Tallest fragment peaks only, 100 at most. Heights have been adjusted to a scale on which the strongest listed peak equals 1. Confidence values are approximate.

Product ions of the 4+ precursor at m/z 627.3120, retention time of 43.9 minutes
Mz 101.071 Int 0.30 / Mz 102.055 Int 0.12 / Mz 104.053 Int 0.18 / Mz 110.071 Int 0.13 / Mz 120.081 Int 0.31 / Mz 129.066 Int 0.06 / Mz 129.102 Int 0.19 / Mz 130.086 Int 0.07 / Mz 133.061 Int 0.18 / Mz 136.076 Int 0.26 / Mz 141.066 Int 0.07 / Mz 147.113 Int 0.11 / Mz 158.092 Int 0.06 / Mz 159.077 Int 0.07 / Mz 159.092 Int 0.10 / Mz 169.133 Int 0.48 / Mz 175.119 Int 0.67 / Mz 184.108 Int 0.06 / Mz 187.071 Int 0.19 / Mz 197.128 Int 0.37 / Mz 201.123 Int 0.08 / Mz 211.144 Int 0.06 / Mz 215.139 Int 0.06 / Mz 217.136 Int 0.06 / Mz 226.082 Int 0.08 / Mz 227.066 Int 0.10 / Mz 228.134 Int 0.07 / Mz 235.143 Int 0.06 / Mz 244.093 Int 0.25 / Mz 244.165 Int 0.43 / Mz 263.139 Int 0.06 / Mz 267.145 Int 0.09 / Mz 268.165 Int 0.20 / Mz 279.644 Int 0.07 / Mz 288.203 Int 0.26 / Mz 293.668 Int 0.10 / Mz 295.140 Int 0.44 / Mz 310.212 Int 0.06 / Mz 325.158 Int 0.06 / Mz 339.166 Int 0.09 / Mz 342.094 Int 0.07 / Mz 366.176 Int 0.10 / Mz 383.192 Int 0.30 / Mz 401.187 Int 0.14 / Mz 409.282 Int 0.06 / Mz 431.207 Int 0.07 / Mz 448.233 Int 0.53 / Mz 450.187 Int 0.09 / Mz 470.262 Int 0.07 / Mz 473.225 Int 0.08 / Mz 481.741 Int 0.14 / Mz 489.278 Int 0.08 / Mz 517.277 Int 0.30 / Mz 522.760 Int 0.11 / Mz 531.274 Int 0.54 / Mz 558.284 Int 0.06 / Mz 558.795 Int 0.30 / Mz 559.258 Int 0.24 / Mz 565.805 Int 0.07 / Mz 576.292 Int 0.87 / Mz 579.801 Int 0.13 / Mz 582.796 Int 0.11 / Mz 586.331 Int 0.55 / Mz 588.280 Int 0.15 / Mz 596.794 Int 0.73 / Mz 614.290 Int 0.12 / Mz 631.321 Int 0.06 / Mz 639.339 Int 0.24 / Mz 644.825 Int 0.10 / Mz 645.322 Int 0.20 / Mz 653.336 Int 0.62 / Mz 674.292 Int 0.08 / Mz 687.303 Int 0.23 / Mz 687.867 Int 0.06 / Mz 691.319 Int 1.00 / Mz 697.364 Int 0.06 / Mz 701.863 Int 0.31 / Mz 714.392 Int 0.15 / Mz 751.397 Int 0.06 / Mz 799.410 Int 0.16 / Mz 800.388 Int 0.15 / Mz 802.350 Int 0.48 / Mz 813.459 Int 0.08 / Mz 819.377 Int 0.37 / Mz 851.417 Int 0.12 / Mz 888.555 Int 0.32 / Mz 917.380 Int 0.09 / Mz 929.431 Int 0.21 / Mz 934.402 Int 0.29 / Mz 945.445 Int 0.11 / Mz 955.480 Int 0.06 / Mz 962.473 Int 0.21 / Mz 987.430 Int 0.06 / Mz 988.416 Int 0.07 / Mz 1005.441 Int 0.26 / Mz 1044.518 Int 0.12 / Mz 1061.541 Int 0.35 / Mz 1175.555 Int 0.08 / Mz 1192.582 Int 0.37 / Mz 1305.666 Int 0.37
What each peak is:
101.07 Imm-Q
104.05 Imm-M
110.07 Imm-H
120.08 Imm-F
136.08 Imm-Y
158.09 y1-NH3
159.08 internal AD-CO
169.13 internal PV-CO
175.12 y1
187.07 internal AD
197.13 internal PV
211.14 internal LP
235.14 internal YV-CO
244.09 internal DQ
263.14 internal YV
268.17 internal PVA
288.20 y2
310.21 internal LPV
366.18 internal DHL
383.19 internal PVAD
401.19 y6-H2O 2+
431.21 y3-NH3
448.23 y3
473.23 b7-NH3 2+
481.74 b7 2+
522.76 b8-NH3 2+
531.27 b8 2+
558.28 y4-H2O
576.29 y4
588.28 b9-NH3 2+
596.79 b9 2+
614.29 b5
644.83 b10-NH3 2+
653.34 b10 2+
674.29 y5-NH3
691.32 y5
701.86 b11 2+
751.40 b12 2+
799.41 b6
802.35 y6-NH3
819.38 y6
917.38 y7-NH3
934.40 y7
945.45 b7-NH3
962.47 b7
987.43 y8-H2O
988.42 y8-NH3
1005.44 y8
1044.52 b8-NH3
1061.54 b8
1175.56 b9-NH3
1192.58 b9
1305.67 b10
Ranked matches:
  FTDHLK[Carbamidomethyl]YVMLPVADQDQC[Carbamidomethyl]IR (prob. 75%)
  [Carbamidomethyl]-FTDHLKYVMLPVADQDQC[Carbamidomethyl]IR (prob. 5%)
  another sequence or form (prob. 20%)
Organism: Homo sapiens
Observed mass: 2505.219 Da

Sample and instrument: Species in the dataset: Homo sapiens and Mycobacterium tuberculosis H37Rv. Experimental condition: material: exhaled breath condensate; extract: total protein, trypsin digest. Peptides were generated by digestion with trypsin. Instrument for these spectra: Q Exactive HF-X.